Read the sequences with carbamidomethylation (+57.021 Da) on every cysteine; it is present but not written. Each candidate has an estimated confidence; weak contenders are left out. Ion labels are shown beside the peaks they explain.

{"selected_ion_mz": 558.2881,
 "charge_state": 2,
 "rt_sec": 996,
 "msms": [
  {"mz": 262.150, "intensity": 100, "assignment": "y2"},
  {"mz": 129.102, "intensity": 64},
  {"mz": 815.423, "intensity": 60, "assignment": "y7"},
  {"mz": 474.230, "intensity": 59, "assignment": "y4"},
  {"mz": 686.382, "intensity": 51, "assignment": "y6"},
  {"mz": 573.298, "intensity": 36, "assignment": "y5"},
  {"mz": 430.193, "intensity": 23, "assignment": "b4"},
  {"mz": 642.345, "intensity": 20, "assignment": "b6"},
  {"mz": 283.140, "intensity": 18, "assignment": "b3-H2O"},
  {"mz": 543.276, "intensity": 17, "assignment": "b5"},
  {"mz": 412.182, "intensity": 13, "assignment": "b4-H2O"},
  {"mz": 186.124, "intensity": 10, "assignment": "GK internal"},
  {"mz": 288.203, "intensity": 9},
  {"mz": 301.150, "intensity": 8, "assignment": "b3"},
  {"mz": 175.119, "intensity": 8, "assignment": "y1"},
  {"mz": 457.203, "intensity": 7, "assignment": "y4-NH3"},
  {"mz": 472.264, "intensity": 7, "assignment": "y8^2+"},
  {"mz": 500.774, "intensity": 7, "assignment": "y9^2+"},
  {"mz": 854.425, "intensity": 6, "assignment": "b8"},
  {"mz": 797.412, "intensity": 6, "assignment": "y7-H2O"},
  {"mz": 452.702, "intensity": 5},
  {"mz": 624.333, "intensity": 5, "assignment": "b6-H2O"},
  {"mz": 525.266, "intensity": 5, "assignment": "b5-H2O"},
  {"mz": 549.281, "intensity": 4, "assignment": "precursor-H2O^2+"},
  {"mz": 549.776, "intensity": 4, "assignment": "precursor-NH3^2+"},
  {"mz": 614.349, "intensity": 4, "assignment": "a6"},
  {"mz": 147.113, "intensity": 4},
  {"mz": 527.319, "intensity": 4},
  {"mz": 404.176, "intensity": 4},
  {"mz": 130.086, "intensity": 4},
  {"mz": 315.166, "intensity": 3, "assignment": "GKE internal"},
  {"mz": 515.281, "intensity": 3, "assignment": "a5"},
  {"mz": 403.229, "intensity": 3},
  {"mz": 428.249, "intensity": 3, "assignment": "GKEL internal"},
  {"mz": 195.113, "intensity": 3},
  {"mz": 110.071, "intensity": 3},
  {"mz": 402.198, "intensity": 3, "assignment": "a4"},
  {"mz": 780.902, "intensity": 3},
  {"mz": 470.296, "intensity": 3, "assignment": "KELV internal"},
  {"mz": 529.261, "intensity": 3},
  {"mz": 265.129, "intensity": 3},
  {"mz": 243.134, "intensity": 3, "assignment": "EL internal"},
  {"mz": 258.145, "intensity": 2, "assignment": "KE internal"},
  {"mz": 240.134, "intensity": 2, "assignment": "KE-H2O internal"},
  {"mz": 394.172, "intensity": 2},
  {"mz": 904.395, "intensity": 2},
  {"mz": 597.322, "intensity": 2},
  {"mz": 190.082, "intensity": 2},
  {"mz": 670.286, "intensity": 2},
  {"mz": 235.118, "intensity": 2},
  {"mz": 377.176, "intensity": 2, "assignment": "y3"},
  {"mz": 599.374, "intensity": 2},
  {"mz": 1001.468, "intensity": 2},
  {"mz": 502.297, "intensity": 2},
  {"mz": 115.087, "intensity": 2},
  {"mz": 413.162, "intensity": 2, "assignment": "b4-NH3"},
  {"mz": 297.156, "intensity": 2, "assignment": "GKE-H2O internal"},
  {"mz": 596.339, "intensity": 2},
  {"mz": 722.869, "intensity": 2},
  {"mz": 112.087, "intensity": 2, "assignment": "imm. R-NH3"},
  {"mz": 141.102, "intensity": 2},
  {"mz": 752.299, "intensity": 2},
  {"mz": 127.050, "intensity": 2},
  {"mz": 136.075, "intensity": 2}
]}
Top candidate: N(deam)GKELVPDSR
How sure: 99%
Modified residues: deamidation on N1; Calculated mass: 1114.5619 Da; Error: -0.2 ppm; Intensity explained: 78%; Backbone bonds with an ion: 9 of 9; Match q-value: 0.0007; Protein: Myosin-binding protein C, cardiac-type (MYBPC3, Q14896); Location: 580-589; Order not shown by the fragments: none

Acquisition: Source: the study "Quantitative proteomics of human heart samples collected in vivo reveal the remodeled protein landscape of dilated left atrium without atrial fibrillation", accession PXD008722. Organism: Homo sapiens. The sample: material: right atrium biopsy; clinical group: mitral valve regurgitation; fraction: 9. The peptides result from digestion with trypsin. Acquired on Q Exactive with HCD.